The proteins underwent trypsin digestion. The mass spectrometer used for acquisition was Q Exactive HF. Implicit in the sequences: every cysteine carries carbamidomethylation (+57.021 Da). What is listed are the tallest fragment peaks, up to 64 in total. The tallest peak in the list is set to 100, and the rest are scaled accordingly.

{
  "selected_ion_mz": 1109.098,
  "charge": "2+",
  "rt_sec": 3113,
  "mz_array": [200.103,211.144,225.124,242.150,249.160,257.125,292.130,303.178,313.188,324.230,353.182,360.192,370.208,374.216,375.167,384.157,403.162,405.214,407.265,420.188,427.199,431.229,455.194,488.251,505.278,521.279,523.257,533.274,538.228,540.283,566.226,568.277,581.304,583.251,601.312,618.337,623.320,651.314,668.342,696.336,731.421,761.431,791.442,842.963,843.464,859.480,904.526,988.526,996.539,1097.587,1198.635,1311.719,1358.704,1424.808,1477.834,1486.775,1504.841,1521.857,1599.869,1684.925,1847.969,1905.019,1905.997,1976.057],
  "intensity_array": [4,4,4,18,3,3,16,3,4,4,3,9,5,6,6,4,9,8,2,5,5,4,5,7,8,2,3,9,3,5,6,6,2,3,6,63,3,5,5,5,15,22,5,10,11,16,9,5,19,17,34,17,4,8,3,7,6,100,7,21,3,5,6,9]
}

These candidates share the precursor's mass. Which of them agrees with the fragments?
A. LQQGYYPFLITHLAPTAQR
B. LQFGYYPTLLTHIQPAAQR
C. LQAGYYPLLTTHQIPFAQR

C.

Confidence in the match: very strong
Fragment assignments: 303.178 is y2; 374.216 is y3; 521.279 is y4; 618.337 is y5; 731.421 is y6; 859.480 is y7; 996.539 is y8; 1097.587 is y9; 1198.635 is y10; 1311.719 is y11; 1424.808 is y12; 1521.857 is y13; 761.431 is y13++; 1684.925 is y14; 842.963 is y14++; 1847.969 is y15; 1905.019 is y16; 1976.057 is y17; 988.526 is y17++; 242.150 is b2; 313.188 is b3; 370.208 is b4; 533.274 is b5; 696.336 is b6; 1358.704 is b12; 1486.775 is b13; 1599.869 is b14; 601.312 is y5-NH3; 1504.841 is y13-NH3; 225.124 is b2-NH3; 353.182 is b4-NH3; 505.278 is a5; 668.342 is a6; 200.103 is int(QA); 211.144 is int(PL); 257.125 is int(QAG); 292.130 is int(AGY); 324.230 is int(PLL); 384.157 is int(GYY); 420.188 is int(QAGY); 455.194 is int(AGYY); 843.464 is y14++ iso1